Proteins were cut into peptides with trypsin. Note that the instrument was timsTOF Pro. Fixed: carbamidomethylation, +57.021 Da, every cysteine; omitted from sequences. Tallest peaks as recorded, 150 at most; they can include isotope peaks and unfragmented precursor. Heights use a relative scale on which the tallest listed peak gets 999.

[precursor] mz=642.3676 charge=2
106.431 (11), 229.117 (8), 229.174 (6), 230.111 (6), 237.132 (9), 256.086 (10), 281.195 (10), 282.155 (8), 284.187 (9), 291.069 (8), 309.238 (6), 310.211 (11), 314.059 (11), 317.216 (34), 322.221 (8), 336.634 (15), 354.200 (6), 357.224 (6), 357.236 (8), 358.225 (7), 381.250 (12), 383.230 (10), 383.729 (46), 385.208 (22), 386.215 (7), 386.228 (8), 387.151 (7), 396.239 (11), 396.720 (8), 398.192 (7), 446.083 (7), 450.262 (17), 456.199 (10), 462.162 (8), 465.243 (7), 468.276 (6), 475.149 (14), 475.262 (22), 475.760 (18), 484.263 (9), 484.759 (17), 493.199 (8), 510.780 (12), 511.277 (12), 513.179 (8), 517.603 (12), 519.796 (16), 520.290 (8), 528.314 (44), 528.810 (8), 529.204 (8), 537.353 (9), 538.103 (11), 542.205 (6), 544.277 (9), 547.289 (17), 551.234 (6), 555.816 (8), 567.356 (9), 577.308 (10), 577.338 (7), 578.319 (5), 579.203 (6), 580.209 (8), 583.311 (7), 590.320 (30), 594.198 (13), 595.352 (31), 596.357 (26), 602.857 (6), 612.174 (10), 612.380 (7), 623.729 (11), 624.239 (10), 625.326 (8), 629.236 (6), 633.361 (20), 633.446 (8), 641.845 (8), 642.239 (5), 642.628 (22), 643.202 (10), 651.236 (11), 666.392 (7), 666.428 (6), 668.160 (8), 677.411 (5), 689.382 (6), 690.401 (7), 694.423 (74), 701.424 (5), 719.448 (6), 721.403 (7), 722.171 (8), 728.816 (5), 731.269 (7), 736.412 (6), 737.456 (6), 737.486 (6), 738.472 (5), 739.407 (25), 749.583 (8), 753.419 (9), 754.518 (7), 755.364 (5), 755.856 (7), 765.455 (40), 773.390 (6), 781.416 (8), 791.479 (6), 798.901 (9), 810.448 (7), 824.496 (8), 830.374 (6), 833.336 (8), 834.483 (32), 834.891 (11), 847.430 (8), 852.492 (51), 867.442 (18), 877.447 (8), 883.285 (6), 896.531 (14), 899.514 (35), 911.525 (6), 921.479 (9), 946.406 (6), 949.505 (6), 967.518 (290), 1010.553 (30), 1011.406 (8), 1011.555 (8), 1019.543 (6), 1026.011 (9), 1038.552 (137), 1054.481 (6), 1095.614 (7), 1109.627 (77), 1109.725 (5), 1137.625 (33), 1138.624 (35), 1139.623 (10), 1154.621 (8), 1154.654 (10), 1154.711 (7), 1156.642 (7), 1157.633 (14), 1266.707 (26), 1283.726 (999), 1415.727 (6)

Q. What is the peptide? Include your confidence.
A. LDRPIVASDAVK
Certainty: very strong

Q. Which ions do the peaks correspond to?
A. 317.22 = y(3); 590.32 = y(6); 689.38 = y(7); 899.51 = y(9); 450.26 = y(9)(2+); 528.31 = y(10)(2+); 229.12 = b(2); 595.35 = b(5); 694.42 = b(6); 765.46 = b(7); 383.23 = b(7)(2+); 852.49 = b(8); 967.52 = b(9); 484.26 = b(9)(2+); 1038.55 = b(10); 1137.63 = b(11); 519.80 = y(10)-17(2+); 577.31 = y(11)-17(2+); 465.24 = b(4)-17; 577.34 = b(5)-18; 578.32 = b(5)-17; 834.48 = b(8)-18; 949.51 = b(9)-18; 475.26 = b(9)-18(2+); 510.78 = b(10)-18(2+); 357.22 = a(3); 567.36 = a(5); 666.43 = a(6); 824.50 = a(8); 1010.55 = a(10); 1109.63 = a(11); 633.36 = precursor-18(2+); 1283.73 = precursor; 310.21 = int PIV; 381.25 = int PIVA; 475.76 = b(9)-18(2+) 13C; 511.28 = b(10)-18(2+) 13C; 528.81 = y(10)(2+) 13C; 1011.56 = a(10) 13C; 1138.62 = b(11) 13C; 1139.62 = b(11) 13C2

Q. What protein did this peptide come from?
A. trypsin (LOC101448046, M4V2E4, Salmo salar), residues 84 to 95 (shared; other genes: 1).

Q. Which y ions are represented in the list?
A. y3, y6, y7, y9 and y10.

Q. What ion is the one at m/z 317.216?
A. The peak at m/z 317.216 is assigned to y(3), which represents the last 3 residues (AVK), charge 1+.

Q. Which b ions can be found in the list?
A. b2, b5, b6, b7, b8, b9, b10 and b11.